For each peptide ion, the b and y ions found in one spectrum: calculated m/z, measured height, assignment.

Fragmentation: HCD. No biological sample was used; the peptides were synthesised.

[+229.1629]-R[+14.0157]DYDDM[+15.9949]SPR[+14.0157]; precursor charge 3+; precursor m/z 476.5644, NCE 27
189.135;5 <y1>
200.647;1 <b1^2+>
258.161;30 <b2^2+>
286.187;11 <y2>
318.145;2 <y5^2+>
373.219;9 <y3>
397.206;61 <b4^2+>
454.719;100 <b5^2+>
520.255;21 <y4>
528.237;4 <b6^2+>
571.753;11 <b7^2+>
635.282;18 <y5>
750.309;3 <y6>
913.372;5 <y7>

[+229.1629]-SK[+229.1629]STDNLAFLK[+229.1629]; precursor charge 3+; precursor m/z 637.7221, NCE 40
317.202;4 <b1>
337.734;4 <b2^2+>
376.276;49 <y1>
381.250;4 <b3^2+>
431.774;6 <b4^2+>
489.287;100 <b5^2+>
489.360;30 <y2>
546.308;85 <b6^2+>
602.851;36 <b7^2+>
636.428;33 <y3>
638.369;44 <b8^2+>
674.460;2 <b2>
707.465;25 <y4>
711.903;8 <b9^2+>
768.445;2 <b10^2+>
934.592;7 <y6>
977.567;4 <b5>
1049.619;2 <y7>
1091.610;5 <b6>
1204.694;2 <b7>
1275.731;2 <b8>

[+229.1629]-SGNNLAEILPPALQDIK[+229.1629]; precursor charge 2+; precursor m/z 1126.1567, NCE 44
317.202;15 <b1>
374.224;10 <b2>
376.276;36 <y1>
488.267;27 <b3>
489.360;44 <y2>
602.310;81 <b4>
604.387;11 <y3>
715.394;55 <b5>
732.445;9 <y4>
733.445;3 <y11^2+>
786.431;55 <b6>
845.529;7 <y5>
882.527;1 <y14^2+>
915.473;100 <b7>
1013.619;11 <y7>
1028.557;18 <b8>
1110.672;15 <y8>
1141.641;4 <b9>
1223.756;1 <y9>

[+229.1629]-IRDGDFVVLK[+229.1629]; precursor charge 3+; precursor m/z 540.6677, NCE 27
245.184;3 <y2^2+>
294.718;4 <y3^2+>
307.695;35 <b3^2+>
376.276;35 <y1>
393.719;100 <b5^2+>
467.253;22 <b6^2+>
489.360;54 <y2>
516.787;63 <b7^2+>
566.322;60 <b8^2+>
588.428;39 <y3>
622.864;14 <b9^2+>
687.497;6 <y4>
786.431;2 <b5>
834.565;21 <y5>
933.499;3 <b6>
1006.613;6 <y7>
1032.568;5 <b7>
1131.636;2 <b8>

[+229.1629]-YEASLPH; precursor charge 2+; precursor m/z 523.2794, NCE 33
156.077;32 <y1>
253.130;100 <y2>
366.214;2 <y3>
393.234;4 <b1>
522.276;8 <b2>
524.283;1 <y5>
593.313;12 <b3>
653.325;1 <y6>
680.345;78 <b4>
793.429;85 <b5>
890.482;1 <b6>